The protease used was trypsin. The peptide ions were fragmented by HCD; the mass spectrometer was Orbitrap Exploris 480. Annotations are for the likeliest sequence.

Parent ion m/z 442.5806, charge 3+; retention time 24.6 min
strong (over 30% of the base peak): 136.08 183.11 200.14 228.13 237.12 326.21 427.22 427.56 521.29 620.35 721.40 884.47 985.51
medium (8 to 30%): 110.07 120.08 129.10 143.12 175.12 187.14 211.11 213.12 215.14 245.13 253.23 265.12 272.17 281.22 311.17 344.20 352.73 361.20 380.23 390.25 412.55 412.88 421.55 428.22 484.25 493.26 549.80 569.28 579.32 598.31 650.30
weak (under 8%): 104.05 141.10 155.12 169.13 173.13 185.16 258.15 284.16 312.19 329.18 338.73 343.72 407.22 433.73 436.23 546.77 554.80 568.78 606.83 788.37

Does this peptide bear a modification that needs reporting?
Nope.

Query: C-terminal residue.
Arginine [R].

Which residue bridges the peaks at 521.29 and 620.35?
A difference of 99.06 is observed; it matches valine (V), residue mass 99.07.

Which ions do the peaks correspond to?
721.40 y6, 521.29 y4, 884.47 y7, 620.35 y5, 136.08 Y immonium, 228.13 b2, 985.51 y8, 200.14 a2, 237.12 int TY-CO, 493.26 y8++, 390.25 y3, 175.12 y1, 211.11 b2-NH3, 549.80 y9++, 265.12 int TY, 598.31 y10-NH3++, 484.25 y8-H2O++, 361.20 y6++, 187.14 int LT-CO, 215.14 int LT, 311.17 int NLT-H2O, 329.18 int NLT, 104.05 M immonium, 433.73 y7-H2O++, 606.83 y10++

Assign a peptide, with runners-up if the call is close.
1. LNLTYTVMSKR [0.99]